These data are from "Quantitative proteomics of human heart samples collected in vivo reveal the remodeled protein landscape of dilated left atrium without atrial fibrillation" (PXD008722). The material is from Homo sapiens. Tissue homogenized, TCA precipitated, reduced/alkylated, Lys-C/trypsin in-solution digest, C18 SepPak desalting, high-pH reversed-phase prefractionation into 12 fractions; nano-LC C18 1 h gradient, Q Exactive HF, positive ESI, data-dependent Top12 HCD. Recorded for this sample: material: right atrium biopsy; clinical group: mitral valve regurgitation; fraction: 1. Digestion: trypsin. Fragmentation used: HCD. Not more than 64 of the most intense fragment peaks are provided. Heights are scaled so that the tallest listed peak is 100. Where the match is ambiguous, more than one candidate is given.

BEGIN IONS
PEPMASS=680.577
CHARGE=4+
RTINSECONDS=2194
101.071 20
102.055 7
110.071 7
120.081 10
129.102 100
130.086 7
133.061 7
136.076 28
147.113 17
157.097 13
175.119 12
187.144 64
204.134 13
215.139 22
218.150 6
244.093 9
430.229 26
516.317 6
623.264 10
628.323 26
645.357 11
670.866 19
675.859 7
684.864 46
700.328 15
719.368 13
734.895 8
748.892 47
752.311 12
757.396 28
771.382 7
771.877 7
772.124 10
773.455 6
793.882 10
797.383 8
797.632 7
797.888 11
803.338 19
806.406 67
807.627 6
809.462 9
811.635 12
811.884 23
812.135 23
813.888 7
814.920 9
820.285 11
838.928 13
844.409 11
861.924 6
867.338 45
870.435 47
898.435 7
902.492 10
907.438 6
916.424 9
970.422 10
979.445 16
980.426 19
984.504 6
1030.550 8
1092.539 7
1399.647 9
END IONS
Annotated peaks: 147.113: y1 +K, 218.150: y2 +A, 623.264: y5 +EM[+15.9949]E, 752.311: y6 +E, 867.338: y7 +D, 980.426: y8 +L, 628.323: b10(2+), 684.864: b11(2+) +L, 748.892: b12(2+) +Q, 806.406: b13(2+) +D, 870.435: b14(2+) +Q, 129.102: y1-18, 130.086: y1-17, 430.229: y4-64, 803.338: y7-64, 916.424: y8-64, 675.859: b11-18(2+), 797.888: b13-17(2+), 861.924: b14-17(2+), 101.071: imm(Q), 102.055: imm(E)
First choice: LRQLEEERNSLQDQLDEEM[+15.9949]EAK
Reliability: 90%
Runners-up: n/a
PTMs: oxidation on M19
Elemental formula: C110H183N33O45S
Protein's organism: Homo sapiens
Neutral mass: 2718.279 Da
Order not shown by the fragments: L1-S10, E18-E20